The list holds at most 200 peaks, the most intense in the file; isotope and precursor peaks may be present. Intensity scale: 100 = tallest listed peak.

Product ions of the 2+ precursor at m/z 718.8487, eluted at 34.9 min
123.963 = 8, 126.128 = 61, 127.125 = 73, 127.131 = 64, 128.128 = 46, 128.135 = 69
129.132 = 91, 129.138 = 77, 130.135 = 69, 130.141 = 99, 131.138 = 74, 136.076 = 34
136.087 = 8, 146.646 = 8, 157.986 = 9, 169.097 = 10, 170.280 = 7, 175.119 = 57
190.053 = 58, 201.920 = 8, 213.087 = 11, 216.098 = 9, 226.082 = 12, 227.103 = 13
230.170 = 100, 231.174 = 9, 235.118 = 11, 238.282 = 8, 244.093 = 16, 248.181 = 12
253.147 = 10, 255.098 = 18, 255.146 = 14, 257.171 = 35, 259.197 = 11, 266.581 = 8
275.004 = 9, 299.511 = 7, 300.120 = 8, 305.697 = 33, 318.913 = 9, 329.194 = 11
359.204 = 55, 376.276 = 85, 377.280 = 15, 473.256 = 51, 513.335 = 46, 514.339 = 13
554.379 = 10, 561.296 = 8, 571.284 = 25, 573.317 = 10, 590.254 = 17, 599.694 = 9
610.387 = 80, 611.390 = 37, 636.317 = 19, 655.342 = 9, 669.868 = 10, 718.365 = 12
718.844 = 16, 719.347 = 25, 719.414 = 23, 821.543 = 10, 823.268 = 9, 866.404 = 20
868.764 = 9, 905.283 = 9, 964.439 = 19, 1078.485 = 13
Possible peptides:
  [TMT6plex]-GADYTEPDSPR: 99%
Modified residues: a TMT 6/10/11-plex tag on the N-terminus; Share of listed intensity explained: 61%; Bond coverage: 5 of 10; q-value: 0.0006; From protein: Voltage-dependent P/Q-type calcium channel subunit alpha-1A (Cacna1a, P97445); Precursor neutral mass: 1435.683 Da; Order not fixed by the main ion series: G1-D3, T5-E6, P7-D8, S9-P10
What each peak is: 126.128 (tag reporter), 127.125 (tag reporter), 127.131 (tag reporter), 128.128 (tag reporter), 128.135 (tag reporter), 129.132 (tag reporter), 129.138 (tag reporter), 130.135 (tag reporter), 130.141 (tag reporter), 131.138 (tag reporter), 136.076 (Imm-Y), 175.119 (y1), 230.170 (intact tag), 231.174 (intact tag isotope), 255.146 (y2-NH3), 259.197 (a1), 300.120 (int PDS), 359.204 (y3), 473.256 (b3), 571.284 (y5), 636.317 (b4), 718.844 (precursor 2+), 719.347 (precursor 2+ isotope), 866.404 (b6), 964.439 (y8), 1078.485 (b8)

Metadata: Sample: Mus musculus. Experimental condition: material: spinal cord, Triton X-100 insoluble fraction; extract: 0.5% Triton X-100 insoluble fraction. Enzyme: trypsin. Recorded on Orbitrap Fusion Lumos.